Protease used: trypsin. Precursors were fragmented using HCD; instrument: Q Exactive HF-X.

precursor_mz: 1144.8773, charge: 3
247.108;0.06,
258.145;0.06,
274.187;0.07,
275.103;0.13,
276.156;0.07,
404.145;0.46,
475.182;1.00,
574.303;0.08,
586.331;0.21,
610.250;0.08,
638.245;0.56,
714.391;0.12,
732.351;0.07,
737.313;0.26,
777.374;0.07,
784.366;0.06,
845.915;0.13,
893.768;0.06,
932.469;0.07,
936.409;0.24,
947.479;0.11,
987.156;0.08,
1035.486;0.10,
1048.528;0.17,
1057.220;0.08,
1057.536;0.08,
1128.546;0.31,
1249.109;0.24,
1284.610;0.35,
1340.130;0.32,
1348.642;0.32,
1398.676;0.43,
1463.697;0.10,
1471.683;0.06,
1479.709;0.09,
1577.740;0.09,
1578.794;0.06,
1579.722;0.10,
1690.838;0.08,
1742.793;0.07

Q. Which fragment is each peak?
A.
- y(2), 276.156
- y(6), 777.374
- y(8), 947.479
- y(9), 1048.528
- y(10)++, 574.303
- y(13), 1463.697
- y(13)++, 732.351
- y(14), 1577.740
- y(15), 1690.838
- y(15)++, 845.915
- y(18)++, 1035.486
- y(22)++, 1249.109
- y(26)++, 1479.709
- b(2), 275.103
- b(3), 404.145
- b(4), 475.182
- b(5), 638.245
- b(6), 737.313
- b(8), 936.409
- b(15), 1742.793
- y(2)-H2O, 258.145
- y(24)-NH3++, 1340.130
- a(2), 247.108
- a(5), 610.250

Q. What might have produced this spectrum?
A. (pyro)-QYEAYVQALEGKYTDLNSNDVTGLRESEEK
Match probability: 0.99
Could also be: nothing close